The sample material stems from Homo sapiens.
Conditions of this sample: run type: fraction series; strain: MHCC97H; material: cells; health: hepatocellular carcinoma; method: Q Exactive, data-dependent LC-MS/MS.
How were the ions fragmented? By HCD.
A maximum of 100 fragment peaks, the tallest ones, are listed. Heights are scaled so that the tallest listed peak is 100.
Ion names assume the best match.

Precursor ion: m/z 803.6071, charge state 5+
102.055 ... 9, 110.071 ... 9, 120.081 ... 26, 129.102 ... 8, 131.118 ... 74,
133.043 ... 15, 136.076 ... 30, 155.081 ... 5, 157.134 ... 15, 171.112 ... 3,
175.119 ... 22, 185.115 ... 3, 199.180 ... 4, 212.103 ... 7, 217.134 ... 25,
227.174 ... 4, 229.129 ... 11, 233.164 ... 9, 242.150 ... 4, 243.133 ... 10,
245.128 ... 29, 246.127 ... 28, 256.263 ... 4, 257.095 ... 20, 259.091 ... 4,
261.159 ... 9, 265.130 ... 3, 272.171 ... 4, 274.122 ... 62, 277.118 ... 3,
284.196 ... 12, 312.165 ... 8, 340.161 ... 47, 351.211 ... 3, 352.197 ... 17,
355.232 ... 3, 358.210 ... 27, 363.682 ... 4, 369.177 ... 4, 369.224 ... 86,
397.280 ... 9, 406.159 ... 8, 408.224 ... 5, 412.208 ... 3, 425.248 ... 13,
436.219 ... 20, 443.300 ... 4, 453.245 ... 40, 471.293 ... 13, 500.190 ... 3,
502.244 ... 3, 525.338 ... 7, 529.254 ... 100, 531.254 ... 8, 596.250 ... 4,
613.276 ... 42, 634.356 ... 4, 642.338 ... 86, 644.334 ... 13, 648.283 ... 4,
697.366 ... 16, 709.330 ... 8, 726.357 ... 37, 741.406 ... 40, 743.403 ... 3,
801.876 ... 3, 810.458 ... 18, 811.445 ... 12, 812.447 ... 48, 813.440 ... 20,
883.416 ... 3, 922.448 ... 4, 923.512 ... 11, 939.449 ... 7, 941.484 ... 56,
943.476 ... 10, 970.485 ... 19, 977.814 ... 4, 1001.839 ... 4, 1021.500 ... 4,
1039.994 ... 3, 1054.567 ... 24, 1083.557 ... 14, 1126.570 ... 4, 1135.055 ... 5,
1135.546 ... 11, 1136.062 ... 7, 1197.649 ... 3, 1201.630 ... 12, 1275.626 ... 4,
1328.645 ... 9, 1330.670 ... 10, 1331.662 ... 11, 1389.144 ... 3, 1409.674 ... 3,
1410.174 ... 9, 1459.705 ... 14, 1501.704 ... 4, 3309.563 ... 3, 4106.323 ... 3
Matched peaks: y1 +R 175.12, y2 +P 272.17, y3 +P 369.22, y3++ 185.12, y4 +C(cam) 529.25, y4++ 265.13, y5 +L 642.34, y6 +V 741.41, y7 +A 812.45, y8 +E 941.48, y9 +L 1054.57, y10 +F 1201.63, y11 +E 1330.67, y12 +E 1459.71, y19++ 1135.06, y24++ 1409.67, y25+++ +L 977.81, b2 +LC(cam) 274.12, b6 613.28, b7 +L 726.36, b9 +PF 970.49, b10 +L 1083.56, y3-H2O 351.21, y3-NH3 352.20, y19-NH3++ 1126.57, b6-NH3 596.25, b7-NH3 709.33, a2 246.13, internal-PG 155.08, internal-AV 171.11, internal-LL-CO 199.18, internal-PGG 212.10, internal-PF-CO 217.13, internal-LL 227.17, internal-FL-CO 233.16, internal-QL 242.15, internal-IE 243.13, internal-PF 245.13, internal-EE 259.09, internal-FL 261.16, internal-EF 277.12, internal-AVL 284.20, internal-PGGQ 340.16, internal-LPF 358.21, internal-EEF 406.16, internal-PGGQL 453.25, internal-LPFL 471.29, internal-PFLLY 634.36, imm(E) 102.06, imm(H) 110.07, imm(F) 120.08, imm(C(cam)) 133.04, imm(Y) 136.08, y11 isotope 1331.66, y24++ isotope 1410.17
Shortlist:
1) LC(cam)PGGQLPFLLYGTEVHTDTNKIEEFLEAVLC(cam)PPR, probability 0.99
Species: Homo sapiens | Stretches of unproven order: L1-C2, P3-Q6, P8-F9, Y12-V16, H17-I23